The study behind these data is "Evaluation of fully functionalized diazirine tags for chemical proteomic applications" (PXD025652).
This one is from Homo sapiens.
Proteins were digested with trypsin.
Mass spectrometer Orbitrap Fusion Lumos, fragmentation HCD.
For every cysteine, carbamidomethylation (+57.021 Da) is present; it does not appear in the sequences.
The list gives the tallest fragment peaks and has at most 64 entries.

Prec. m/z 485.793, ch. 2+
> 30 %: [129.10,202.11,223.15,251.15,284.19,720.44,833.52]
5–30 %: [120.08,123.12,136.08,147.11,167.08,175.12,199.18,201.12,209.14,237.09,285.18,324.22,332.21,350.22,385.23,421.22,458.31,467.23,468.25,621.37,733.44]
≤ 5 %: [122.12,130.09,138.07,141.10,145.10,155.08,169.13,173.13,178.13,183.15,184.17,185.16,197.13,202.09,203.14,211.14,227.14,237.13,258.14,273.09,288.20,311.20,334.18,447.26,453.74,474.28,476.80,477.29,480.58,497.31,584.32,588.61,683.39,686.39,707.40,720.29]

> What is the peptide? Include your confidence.
HLVYAVIR (prob. 0.99)

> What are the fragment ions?
y6 at 720.44, b2 at 251.15, a2 at 223.15, y7 at 833.52, y1 at 175.12, y5 at 621.37, b3-H2O at 332.21, imm Y at 136.08, b3 at 350.22, y4 at 458.31, int LVYA at 447.26, b5 at 584.32, b6 at 683.39, y2 at 288.20, int VYA at 334.18